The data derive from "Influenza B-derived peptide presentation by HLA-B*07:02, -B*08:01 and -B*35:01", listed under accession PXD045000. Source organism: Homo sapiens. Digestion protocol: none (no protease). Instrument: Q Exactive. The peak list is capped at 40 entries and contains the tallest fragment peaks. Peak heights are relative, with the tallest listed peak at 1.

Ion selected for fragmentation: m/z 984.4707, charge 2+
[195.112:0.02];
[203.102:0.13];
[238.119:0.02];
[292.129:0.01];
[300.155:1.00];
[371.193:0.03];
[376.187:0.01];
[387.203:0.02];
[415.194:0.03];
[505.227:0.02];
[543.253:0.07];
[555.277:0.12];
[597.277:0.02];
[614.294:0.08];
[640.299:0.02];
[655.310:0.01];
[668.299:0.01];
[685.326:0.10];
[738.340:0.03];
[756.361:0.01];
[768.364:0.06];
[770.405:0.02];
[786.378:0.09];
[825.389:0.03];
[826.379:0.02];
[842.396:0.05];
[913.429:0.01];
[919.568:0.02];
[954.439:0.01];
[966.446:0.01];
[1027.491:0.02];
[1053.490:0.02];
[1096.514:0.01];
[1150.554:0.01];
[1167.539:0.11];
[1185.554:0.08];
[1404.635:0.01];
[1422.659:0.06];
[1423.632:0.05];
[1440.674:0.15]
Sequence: (ac)-SVPGPYQAATGPSSAPSAPPS (90%)
Elemental formula: C86H130N22O31; Calculated monoisotopic mass: 1966.9272 Da; Mass error: -0.2 ppm; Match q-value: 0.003; Source protein: Lipopolysaccharide-induced tumor necrosis factor-alpha factor (LITAF, Q99732); Protein positions: 2-22; Protein's organism: Homo sapiens; Residues whose order the peaks leave open: S1-A8, G11-A15, P16-S17, P20-S21
Marked peaks: [(195.112, "int(PP)"), (203.102, "y(2)"), (292.129, "int(YQ)"), (300.155, "y(3)"), (371.193, "y(4)"), (415.194, "int(PGPY)"), (543.253, "int(PGPYQ)"), (555.277, "y(6)"), (614.294, "int(PGPYQA)"), (825.389, "b(8)-NH3"), (842.396, "b(8)"), (913.429, "b(9)"), (954.439, "y(11)"), (1053.490, "b(11)-H2O"), (1150.554, "b(12)-H2O")]